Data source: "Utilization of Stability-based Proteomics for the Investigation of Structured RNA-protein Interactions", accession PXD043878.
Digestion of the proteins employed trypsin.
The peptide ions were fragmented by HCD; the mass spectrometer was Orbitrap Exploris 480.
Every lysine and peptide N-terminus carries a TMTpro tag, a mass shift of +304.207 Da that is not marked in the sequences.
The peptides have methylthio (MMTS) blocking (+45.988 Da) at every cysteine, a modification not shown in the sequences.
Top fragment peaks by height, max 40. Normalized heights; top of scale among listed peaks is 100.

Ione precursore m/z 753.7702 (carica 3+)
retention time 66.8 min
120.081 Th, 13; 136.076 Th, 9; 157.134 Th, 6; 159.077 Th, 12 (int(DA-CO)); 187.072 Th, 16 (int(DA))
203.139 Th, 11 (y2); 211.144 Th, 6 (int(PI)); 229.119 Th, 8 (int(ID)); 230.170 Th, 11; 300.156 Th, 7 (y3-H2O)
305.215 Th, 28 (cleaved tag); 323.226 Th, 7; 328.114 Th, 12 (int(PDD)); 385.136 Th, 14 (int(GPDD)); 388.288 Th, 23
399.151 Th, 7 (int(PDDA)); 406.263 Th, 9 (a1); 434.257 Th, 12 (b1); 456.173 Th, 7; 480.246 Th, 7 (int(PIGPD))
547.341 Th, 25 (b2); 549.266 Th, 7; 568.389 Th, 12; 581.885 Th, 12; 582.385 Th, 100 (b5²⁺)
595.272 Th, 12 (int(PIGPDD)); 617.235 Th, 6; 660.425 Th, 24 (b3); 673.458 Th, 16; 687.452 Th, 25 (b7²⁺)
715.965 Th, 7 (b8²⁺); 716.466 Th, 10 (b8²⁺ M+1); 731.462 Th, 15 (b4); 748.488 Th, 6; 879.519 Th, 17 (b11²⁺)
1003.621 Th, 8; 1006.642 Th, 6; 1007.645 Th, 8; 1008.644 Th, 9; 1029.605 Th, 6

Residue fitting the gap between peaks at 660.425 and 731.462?
Difference 71.037, in line with alanine (A) (residue mass 71.037).

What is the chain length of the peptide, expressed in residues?
A total of 16 residues.

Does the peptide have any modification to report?
Modifications to report: none.

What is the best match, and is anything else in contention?
ELLAKPIGPDDAIDAL
P(correct): 0.99

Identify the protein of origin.
Isoform 3 of Calpastatin (CAST, P20810-3), residues 102 to 117; it is shared, with other genes numbering 1.

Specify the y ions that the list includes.
y2.

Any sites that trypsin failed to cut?
Zero missed sites.